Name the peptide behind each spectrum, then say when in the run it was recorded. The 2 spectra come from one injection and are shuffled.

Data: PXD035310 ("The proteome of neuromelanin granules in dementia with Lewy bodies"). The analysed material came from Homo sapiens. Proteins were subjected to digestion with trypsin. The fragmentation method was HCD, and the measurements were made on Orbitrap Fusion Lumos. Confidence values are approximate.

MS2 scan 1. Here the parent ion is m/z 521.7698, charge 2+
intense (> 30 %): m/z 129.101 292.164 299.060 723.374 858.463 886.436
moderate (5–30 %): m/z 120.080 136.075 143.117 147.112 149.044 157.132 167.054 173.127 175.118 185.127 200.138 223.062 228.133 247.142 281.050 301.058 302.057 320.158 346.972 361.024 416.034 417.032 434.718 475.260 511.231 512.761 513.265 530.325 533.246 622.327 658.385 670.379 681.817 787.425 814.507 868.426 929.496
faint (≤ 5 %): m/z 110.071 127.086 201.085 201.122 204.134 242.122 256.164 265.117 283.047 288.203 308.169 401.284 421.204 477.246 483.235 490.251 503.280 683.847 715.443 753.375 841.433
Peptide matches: {"[Carbamidomethyl]-VYTFNSVR": "fairly confident"}
Peak annotations: 120.080 immonium F, 129.101 a1, 136.075 immonium Y, 175.118 y1, 265.117 int. YT, 292.164 a2, 320.158 b2, 421.204 b3, 434.718 y7-H2O++, 475.260 y4, 512.761 p-H2O++, 513.265 p-H2O++ isotope, 622.327 y5, 723.374 y6, 886.436 y7
Recorded at 40.4 min

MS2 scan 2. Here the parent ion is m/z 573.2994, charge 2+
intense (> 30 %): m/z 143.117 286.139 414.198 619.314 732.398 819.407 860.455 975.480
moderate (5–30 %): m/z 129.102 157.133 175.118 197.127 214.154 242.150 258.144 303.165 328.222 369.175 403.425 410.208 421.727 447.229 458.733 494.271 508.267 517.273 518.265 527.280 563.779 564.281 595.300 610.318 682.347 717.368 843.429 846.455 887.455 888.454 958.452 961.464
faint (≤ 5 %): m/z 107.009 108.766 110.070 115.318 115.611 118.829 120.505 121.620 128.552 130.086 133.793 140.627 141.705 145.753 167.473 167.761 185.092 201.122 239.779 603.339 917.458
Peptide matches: {"[Carbamidomethyl]-LDQLTANSAR": "fairly confident"}
Peak annotations: 143.117 a1, 175.118 y1, 214.154 int. QL-CO, 242.150 int. QL, 258.144 a2, 286.139 b2, 414.198 b3, 421.727 y8-H2O++, 447.229 y4, 518.265 y5, 527.280 b4, 610.318 b5-H2O, 619.314 y6, 732.398 y7, 843.429 y8-NH3, 860.455 y8, 958.452 y9-NH3, 975.480 y9
Recorded at 26.6 min